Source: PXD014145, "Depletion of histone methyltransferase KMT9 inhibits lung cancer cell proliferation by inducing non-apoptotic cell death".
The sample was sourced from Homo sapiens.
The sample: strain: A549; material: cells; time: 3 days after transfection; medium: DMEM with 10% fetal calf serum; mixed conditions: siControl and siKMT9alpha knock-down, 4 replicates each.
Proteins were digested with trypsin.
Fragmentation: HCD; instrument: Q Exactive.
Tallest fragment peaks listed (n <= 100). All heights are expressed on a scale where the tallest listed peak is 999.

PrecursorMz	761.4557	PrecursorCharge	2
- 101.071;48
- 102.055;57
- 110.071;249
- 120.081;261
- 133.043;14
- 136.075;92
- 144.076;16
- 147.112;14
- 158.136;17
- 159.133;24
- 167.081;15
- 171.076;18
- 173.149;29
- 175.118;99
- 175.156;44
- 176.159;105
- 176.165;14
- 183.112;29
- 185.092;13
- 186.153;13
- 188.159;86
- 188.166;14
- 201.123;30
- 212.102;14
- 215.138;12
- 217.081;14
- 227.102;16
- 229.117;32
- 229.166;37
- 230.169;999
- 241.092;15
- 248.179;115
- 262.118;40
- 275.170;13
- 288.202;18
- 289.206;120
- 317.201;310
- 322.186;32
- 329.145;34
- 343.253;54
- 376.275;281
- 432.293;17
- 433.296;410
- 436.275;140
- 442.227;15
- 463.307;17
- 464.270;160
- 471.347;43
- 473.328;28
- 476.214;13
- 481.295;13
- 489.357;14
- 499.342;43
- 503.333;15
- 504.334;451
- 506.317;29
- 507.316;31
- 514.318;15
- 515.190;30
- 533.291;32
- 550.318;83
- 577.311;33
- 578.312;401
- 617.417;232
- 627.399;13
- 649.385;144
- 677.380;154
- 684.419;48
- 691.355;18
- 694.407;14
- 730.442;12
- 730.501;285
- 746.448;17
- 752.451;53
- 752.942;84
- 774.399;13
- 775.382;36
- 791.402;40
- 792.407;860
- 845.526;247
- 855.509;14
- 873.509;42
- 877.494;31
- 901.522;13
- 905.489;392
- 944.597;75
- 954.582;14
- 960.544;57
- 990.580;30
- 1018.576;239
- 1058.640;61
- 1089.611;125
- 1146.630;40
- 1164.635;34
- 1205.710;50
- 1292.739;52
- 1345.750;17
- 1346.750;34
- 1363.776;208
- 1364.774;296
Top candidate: [TMT6plex]-SFNVDLLAGK[TMT6plex]
Est. probability: 0.99
Competing matches: none in contention
Mods: a TMT 6/10/11-plex tag on the N-terminus and a TMT 6/10/11-plex tag on K10 | Chemical formula: C64[13C]8H118N14[15N]2O19 | Mass error: +0.0 ppm | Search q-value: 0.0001 | From protein: Galectin-8 (LGALS8, O00214)
Fragment matches: imm(F) (120.081), int(DL-CO) (201.123), int(DL) (229.117), cleaved tag (230.169), int(FN) (262.118), a1 (289.206), b1 (317.201), int(NVD) (329.145), y1 (376.275), y2 (433.296), a2 (436.275), int(NVDL) (442.227), b2 (464.270), int(FNVD) (476.214), y3 (504.334), a3 (550.318), b3 (578.312), y4 (617.417), a4 (649.385), b4 (677.380), y5 (730.501), parent-H2O++ (752.451), parent-NH3++ (752.942), b5-H2O (774.399), b5-NH3 (775.382), b5 (792.407), y6 (845.526), a6 (877.494), b6 (905.489), y7 (944.597), a7 (990.580), b7 (1018.576), y8 (1058.640), b8 (1089.611), b9 (1146.630), y9 (1205.710)